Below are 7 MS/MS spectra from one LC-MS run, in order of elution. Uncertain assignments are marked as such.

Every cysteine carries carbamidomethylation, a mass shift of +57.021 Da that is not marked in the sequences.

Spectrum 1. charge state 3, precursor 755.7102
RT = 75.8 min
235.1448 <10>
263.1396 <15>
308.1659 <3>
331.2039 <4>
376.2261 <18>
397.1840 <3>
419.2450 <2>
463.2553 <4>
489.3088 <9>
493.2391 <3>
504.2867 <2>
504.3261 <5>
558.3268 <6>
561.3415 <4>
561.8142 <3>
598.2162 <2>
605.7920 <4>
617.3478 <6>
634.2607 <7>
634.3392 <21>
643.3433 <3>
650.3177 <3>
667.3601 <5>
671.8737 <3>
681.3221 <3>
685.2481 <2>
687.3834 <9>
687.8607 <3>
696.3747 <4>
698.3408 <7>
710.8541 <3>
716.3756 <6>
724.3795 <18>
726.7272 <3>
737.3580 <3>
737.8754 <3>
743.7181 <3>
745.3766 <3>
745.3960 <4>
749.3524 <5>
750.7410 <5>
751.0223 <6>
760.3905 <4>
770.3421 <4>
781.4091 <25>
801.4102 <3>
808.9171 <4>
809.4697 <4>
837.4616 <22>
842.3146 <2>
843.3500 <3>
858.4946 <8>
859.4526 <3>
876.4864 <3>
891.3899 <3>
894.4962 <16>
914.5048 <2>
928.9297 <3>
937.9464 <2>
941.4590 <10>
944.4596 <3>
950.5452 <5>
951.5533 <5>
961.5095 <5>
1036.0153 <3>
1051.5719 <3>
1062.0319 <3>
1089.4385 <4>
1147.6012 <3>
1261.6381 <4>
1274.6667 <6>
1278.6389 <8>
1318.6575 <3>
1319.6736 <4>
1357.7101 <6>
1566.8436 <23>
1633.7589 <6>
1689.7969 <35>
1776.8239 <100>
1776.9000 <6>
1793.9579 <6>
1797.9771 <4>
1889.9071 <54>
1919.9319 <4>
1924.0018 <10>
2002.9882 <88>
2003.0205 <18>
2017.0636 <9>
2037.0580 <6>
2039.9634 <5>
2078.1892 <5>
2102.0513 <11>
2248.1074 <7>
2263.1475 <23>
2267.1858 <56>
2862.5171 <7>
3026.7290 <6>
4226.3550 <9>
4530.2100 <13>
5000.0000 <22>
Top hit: YVLISGCDTGFGHGLAIELDK
Confidence in the match: 0.65
Runners-up: YVLISGCDTGFGHGLALELDK (confidence 0.25)
These differ only by I and L, which have the same mass.
Assignments under the best match: 235.14 = a(2), 263.14 = b(2), 376.23 = b(3), 489.31 = b(4), 558.33 = b(5)-H2O, 617.35 = y(5), 858.49 = y(8), 1357.71 = y(13), 1689.80 = y(16), 1776.82 = y(17), 1889.91 = y(18), 2002.99 = y(19), 2102.05 = y(20)

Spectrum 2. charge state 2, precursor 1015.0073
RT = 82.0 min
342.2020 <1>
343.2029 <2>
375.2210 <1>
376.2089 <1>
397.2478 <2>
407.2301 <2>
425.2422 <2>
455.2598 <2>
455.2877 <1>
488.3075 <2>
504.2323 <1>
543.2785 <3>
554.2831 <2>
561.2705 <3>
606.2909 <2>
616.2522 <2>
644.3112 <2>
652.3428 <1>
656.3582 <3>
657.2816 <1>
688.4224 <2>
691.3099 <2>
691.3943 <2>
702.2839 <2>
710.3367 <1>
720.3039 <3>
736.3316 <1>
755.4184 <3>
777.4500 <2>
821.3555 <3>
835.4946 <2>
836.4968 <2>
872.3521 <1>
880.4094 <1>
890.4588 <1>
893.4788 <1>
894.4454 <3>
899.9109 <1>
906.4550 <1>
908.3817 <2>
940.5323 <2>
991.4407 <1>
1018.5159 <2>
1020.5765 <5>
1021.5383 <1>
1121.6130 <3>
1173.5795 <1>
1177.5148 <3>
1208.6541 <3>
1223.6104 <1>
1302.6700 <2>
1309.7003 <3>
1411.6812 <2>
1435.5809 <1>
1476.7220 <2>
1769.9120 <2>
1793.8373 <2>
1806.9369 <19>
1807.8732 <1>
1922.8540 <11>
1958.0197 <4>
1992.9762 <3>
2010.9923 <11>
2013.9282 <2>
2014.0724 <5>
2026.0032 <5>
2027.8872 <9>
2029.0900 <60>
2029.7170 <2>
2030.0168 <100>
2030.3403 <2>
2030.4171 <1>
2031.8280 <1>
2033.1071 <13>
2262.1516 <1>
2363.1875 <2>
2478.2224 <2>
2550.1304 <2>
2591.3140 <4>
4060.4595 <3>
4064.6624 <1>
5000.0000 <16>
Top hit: LSSDWMTSTGQFSIIVEK
Confidence in the match: 0.90
Theoretical neutral mass: 2027.9874 Da
Mass error: +6.2 ppm
Protein match: Uncharacterized protein (A5HC74)
Protein positions: 223-240
Assignments: 375.22 = y(3), 488.31 = y(4), 688.42 = y(6), 702.28 = b(6)-H2O, 720.30 = b(6), 821.36 = b(7), 835.49 = y(7), 908.38 = b(8), 1020.58 = y(9), 1121.61 = y(10), 1208.65 = y(11), 1309.70 = y(12)

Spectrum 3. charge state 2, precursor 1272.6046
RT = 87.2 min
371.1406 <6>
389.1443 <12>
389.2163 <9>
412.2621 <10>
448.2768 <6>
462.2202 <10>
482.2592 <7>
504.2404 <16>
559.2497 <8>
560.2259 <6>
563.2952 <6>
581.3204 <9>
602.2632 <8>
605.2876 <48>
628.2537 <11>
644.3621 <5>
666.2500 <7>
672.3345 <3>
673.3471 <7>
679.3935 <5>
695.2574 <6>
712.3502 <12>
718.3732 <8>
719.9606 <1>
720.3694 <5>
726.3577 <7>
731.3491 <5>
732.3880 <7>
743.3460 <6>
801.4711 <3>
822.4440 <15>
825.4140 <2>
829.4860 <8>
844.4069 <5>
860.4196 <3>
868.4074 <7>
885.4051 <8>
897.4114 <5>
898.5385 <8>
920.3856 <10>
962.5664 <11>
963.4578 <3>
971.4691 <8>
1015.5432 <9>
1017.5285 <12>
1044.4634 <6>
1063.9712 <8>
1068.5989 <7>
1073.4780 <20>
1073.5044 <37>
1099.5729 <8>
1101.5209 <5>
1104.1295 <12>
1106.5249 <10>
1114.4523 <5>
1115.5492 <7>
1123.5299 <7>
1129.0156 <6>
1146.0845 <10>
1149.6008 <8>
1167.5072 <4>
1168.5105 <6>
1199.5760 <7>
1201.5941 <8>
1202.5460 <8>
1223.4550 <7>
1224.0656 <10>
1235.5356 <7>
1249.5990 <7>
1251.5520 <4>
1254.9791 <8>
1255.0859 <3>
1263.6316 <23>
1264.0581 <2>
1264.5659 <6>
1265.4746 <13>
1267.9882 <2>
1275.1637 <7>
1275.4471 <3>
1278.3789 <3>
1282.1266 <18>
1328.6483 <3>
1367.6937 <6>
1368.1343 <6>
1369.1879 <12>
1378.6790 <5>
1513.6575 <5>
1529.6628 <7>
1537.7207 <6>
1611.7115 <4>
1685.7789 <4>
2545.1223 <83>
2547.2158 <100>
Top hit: DLAVCLSTFCTSSSPSIITDVDR
Confidence in the match: 0.99
Theoretical neutral mass: 2543.1884 Da
Mass error: +2.5 ppm
Assignments: 389.22 = y(3), 504.24 = y(4), 559.25 = b(5), 605.29 = y(5), 672.33 = b(6), 718.37 = y(6), 860.42 = b(8), 1015.54 = y(9), 1073.50 = y(19)++, 1167.51 = b(10), 1529.66 = b(14), 1537.72 = y(14)

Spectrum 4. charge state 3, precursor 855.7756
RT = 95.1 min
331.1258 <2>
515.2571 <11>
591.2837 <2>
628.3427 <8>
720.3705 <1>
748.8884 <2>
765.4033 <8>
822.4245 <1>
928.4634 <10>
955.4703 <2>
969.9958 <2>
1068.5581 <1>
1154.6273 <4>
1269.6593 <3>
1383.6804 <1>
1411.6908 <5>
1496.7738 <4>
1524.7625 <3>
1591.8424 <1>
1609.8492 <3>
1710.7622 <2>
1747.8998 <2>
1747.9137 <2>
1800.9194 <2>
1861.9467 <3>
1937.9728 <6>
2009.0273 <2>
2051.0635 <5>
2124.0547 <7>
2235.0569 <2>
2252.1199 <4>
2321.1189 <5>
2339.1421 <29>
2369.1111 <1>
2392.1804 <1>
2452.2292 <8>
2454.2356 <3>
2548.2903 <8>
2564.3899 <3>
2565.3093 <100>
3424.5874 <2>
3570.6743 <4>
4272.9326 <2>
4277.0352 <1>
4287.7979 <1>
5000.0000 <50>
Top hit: LLSQDFNHLLDDLIYHLPQDR
Confidence in the match: 0.99
Theoretical neutral mass: 2564.3023 Da
Mass error: +1.0 ppm
Assignments: 331.13 = internal SQD, 515.26 = y(4), 628.34 = y(5), 765.40 = y(6), 928.46 = y(7), 955.47 = b(8), 1068.56 = b(9), 1154.63 = y(9), 1269.66 = y(10), 1411.69 = b(12), 1496.77 = a(13), 1524.76 = b(13), 1747.91 = y(14), 1800.92 = b(15), 1861.95 = y(15), 1937.97 = b(16), 2009.03 = y(16), 2051.06 = b(17), 2124.05 = y(17), 2252.12 = y(18), 2321.12 = y(19)-H2O, 2339.14 = y(19), 2452.23 = y(20), 2565.31 = precursor

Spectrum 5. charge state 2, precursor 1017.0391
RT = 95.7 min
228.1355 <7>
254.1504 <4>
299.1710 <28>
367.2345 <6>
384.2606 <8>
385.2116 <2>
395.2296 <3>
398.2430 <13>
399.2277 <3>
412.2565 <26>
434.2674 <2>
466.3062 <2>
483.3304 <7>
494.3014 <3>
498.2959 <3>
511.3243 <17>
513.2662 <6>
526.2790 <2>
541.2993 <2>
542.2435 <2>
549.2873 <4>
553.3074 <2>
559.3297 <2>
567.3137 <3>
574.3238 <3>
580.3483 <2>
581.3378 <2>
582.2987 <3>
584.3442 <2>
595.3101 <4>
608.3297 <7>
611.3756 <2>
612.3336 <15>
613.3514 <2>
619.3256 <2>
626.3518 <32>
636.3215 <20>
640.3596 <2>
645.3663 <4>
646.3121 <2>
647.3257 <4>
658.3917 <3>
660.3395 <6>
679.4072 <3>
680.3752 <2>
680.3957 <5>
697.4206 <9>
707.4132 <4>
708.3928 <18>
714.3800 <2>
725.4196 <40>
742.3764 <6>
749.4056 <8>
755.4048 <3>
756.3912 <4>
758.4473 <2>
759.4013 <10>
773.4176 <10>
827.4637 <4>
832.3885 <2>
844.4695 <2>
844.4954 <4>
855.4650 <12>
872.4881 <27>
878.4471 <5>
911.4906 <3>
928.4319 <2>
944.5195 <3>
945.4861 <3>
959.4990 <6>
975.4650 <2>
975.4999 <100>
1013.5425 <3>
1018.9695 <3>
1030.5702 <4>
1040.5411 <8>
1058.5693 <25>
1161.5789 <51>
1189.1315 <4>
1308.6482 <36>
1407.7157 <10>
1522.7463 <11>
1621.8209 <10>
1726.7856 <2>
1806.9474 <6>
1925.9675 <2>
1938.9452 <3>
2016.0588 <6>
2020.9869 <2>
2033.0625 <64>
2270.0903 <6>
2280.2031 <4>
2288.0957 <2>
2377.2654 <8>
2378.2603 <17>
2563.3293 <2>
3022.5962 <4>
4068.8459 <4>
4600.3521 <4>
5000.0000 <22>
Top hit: LNAIVDVFWPEISDSISK
Confidence in the match: 0.99
Theoretical neutral mass: 2032.0517 Da
Mass error: +5.9 ppm
Assignments: 228.14 = b(2), 299.17 = b(3), 384.26 = a(4), 395.23 = b(4)-NH3, 398.24 = internal NAIV, 412.26 = b(4), 483.33 = a(5), 494.30 = b(5)-NH3, 511.32 = b(5), 542.24 = internal PEISD, 549.29 = y(5), 626.35 = b(6), 636.32 = y(6), 646.31 = y(11)-NH3++, 697.42 = a(7), 707.41 = b(7)-H2O, 708.39 = b(7)-NH3, 725.42 = b(7), 749.41 = y(7), 844.50 = a(8), 855.47 = b(8)-NH3, 872.49 = b(8), 878.45 = y(8), 975.50 = y(9), 1030.57 = a(9), 1058.57 = b(9), 1161.58 = y(10), 1308.65 = y(11), 1407.72 = y(12), 1522.75 = y(13), 1621.82 = y(14), 2033.06 = precursor

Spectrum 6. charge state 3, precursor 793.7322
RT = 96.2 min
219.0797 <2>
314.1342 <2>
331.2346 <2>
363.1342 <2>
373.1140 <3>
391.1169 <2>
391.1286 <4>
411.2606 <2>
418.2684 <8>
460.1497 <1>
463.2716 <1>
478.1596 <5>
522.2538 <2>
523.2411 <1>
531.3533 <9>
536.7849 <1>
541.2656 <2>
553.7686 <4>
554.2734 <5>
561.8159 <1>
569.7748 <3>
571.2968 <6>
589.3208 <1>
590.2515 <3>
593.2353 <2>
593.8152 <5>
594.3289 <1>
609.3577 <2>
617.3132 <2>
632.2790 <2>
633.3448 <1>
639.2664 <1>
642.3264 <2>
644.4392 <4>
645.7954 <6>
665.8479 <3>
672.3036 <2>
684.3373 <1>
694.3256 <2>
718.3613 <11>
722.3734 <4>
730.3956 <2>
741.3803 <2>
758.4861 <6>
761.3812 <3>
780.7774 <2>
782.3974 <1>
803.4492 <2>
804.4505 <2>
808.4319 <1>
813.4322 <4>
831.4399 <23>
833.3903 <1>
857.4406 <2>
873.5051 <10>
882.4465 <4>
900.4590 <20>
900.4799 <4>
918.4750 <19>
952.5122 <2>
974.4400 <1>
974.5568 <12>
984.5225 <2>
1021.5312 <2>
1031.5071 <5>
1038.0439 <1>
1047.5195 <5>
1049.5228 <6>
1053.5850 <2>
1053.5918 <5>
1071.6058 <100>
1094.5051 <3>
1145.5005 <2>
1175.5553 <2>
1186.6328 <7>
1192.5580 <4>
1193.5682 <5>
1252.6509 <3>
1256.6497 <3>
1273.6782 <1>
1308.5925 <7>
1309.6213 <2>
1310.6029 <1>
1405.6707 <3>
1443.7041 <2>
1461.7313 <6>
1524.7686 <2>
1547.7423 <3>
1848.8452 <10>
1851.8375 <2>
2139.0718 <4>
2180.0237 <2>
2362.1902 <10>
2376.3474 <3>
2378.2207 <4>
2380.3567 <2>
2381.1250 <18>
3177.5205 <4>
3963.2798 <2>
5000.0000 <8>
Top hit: TPLVCFLSMGSDPTDNILSLAK
Confidence in the match: 0.99
Theoretical neutral mass: 2378.1862 Da
Mass error: -4.8 ppm
Assignments: 219.08 = internal SM, 314.13 = internal DPT, 331.23 = y(3), 363.13 = internal SMGS, 391.13 = internal MGSD, 411.26 = b(4), 418.27 = y(4), 531.35 = y(5), 541.27 = internal PTDNI, 571.30 = b(5), 593.82 = y(11)++, 617.31 = internal PLVCF, 644.44 = y(6), 665.85 = y(13)++, 718.36 = b(6), 722.37 = y(14)-H2O++, 730.40 = internal PLVCFL, 758.49 = y(7), 803.45 = a(7), 813.43 = b(7)-H2O, 831.44 = b(7), 873.51 = y(8), 900.46 = b(8)-H2O, 918.48 = b(8), 974.56 = y(9), 1031.51 = b(9)-H2O, 1049.52 = b(9), 1053.59 = y(10)-H2O, 1071.61 = y(10), 1175.56 = b(11)-H2O, 1186.63 = y(11), 1193.57 = b(11), 1256.65 = y(12)-NH3, 1273.68 = y(12), 1308.59 = b(12), 1405.67 = b(13), 1443.70 = y(14)-H2O, 1461.73 = y(14), 1848.85 = b(17)

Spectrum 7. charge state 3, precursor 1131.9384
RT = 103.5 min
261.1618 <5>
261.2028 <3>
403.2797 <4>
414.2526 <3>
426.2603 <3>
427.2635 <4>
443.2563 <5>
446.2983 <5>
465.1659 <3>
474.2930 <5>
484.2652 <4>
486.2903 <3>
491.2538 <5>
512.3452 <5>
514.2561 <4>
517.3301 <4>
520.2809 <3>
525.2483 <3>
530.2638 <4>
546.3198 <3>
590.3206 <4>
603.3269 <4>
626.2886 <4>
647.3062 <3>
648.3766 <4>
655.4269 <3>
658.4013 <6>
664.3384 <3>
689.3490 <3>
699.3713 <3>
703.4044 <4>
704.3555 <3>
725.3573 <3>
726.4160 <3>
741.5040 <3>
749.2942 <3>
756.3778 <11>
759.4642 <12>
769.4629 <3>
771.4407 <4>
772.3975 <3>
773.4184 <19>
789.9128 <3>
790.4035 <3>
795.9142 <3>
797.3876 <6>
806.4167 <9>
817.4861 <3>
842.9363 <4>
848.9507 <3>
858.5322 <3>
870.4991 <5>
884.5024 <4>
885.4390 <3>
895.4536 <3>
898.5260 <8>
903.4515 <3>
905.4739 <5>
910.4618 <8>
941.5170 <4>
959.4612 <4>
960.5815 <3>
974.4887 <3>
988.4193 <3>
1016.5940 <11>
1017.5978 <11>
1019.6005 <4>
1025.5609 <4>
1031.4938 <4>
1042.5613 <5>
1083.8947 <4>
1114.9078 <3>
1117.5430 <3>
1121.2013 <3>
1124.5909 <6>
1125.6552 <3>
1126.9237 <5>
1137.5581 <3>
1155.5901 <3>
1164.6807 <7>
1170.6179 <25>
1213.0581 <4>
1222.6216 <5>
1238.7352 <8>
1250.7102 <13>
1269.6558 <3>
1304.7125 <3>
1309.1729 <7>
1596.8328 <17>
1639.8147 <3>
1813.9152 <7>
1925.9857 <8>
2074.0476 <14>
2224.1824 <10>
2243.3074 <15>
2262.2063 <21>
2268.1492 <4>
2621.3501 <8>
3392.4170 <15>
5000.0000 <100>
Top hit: LFIGNLDPATQPAELSELFSAYGSILEASVIK
Confidence in the match: 0.90
Theoretical neutral mass: 3392.7755 Da
Mass error: +5.3 ppm
Protein match: RRM domain-containing protein (KXQ929_LOCUS47771, A0A820KL29)
Protein positions: 12-43
Assignments: 261.16 = b(2), 446.30 = y(4), 517.33 = y(5), 658.40 = b(6), 756.38 = b(7)-NH3, 759.46 = y(7), 773.42 = b(7), 941.52 = b(9), 1016.59 = y(10), 1017.60 = y(10) isotope, 1042.56 = b(10), 1170.62 = b(11), 1250.71 = y(12), 2224.18 = y(21), 2621.35 = y(25)

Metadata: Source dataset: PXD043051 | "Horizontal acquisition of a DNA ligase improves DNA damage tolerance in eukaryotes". The sample comes from Adineta vaga. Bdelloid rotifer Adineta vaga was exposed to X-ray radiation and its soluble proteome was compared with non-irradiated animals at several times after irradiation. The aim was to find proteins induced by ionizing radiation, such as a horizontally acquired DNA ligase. Sample conditions: material: whole animal soluble protein extract. Protease for the digest: trypsin. Instrument: timsTOF Pro.